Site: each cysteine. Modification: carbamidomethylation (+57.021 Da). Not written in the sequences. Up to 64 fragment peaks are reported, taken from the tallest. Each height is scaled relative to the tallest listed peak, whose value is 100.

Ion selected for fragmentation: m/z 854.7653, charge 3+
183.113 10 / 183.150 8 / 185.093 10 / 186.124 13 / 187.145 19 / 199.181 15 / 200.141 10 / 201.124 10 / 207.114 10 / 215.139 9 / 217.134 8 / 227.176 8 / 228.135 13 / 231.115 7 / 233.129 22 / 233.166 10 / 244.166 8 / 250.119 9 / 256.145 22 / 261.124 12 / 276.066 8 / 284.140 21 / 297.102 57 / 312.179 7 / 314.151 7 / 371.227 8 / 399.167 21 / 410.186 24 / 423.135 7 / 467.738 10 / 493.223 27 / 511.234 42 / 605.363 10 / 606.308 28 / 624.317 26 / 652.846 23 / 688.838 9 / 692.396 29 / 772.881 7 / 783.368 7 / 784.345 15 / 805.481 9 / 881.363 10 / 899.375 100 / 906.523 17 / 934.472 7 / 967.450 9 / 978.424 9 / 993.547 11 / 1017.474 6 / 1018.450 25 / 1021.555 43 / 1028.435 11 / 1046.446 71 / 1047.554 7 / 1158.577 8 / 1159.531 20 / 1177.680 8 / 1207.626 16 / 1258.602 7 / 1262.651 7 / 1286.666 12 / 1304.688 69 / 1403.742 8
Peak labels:
int(LS-H2O)	183.113
int(IT-CO)	187.145
int(LS)	201.124
int(IT)	215.139
int(PW-CO)	256.145
int(CD)	276.066
int(PW)	284.140
b2	297.102
int(PWD)	399.167
b3	410.186
int(CDF)	423.135
b4-H2O	493.223
b4	511.234
y5	605.363
b5-H2O	606.308
b5	624.317
y11^2	652.846
y6	692.396
b6	784.345
y7	805.481
b7-H2O	881.363
b7	899.375
y8	906.523
a8	1018.450
y9	1021.555
b8-H2O	1028.435
b8	1046.446
b9	1159.531
y10	1207.626
b10	1258.602
y11-H2O	1286.666
y11	1304.688
y12	1403.742
Top hit: (+27.99)-MHITLCDFIVPWDTLSTTQKK
Estimated probability: 90%
PTMs: formylation on the N-terminus | Chemical formula: C115H180N28O34S2 | Calculated monoisotopic mass: 2561.2658 Da | Error: +3.2 ppm | Intensity explained: 74% | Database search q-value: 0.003 | Taxon: Homo sapiens | Measured neutral mass: 2561.274 Da | Stretches of unproven order: M1-H2, T17-K21

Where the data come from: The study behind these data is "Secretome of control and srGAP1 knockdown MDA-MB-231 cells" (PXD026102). The biological source of the sample is Homo sapiens. Sample details: strain: MDA-MB-231; material: conditioned medium (secretome); health: breast cancer; time: 48 h conditioning. Enzymatic digestion was performed using trypsin. Source instrument: Q Exactive HF.